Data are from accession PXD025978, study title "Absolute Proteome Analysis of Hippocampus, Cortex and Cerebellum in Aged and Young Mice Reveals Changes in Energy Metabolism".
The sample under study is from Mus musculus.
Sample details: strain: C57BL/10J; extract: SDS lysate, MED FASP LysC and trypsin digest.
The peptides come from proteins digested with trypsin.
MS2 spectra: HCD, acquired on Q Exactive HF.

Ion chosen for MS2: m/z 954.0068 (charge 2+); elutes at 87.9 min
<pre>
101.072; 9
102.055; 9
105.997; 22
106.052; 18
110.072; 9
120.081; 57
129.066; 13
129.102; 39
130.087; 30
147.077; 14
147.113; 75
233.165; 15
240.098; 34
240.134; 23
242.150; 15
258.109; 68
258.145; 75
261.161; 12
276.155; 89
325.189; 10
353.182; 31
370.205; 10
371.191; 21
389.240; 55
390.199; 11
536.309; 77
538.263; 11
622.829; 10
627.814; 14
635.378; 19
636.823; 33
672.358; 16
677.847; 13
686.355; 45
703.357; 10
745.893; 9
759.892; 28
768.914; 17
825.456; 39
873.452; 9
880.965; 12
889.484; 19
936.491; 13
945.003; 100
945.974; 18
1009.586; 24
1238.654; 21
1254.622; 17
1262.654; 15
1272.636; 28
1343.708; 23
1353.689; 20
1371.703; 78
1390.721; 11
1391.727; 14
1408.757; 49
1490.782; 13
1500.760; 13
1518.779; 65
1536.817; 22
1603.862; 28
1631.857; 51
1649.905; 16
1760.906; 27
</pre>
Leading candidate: EQLQGLNDRFAVFIEK
Confidence: 99%
Chemical formula: C86H135N23O26
Calculated monoisotopic mass: 1905.9949 Da
Precursor mass error: +2.2 ppm
Explained intensity: 86%
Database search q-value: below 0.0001
Protein match: Alpha-internexin (Ina, P46660)
Position in protein: 96-111
Species: Mus musculus
Precursor neutral mass: 1905.999 Da
Residues whose order the peaks leave open: G5-L6, N7-D8, R9-A11
Labelled peaks: 101.072 immonium Q, 102.055 a1, 120.081 immonium F, 129.102 y1-H2O, 130.087 y1-NH3, 147.113 y1, 233.165 int(FI-CO), 240.098 b2-H2O, 242.150 int(QL), 258.109 b2, 258.145 y2-H2O, 261.161 int(FI), 276.155 y2, 353.182 b3-H2O, 371.191 b3, 389.240 y3, 536.309 y4, 538.263 b5-H2O, 627.814 b11-H2O++, 635.378 y5, 636.823 b11++, 677.847 b12-NH3++, 686.355 b12++, 759.892 b13++, 768.914 y13++, 825.456 y14++, 889.484 y15++, 945.003 precursor-H2O++, 1009.586 y8, 1238.654 y10, 1254.622 b11-H2O, 1272.636 b11, 1343.708 a12, 1353.689 b12-H2O, 1371.703 b12, 1391.727 y12-NH3, 1408.757 y12, 1490.782 a13, 1500.760 b13-H2O, 1518.779 b13, 1536.817 y13, 1603.862 a14, 1631.857 b14, 1649.905 y14, 1760.906 b15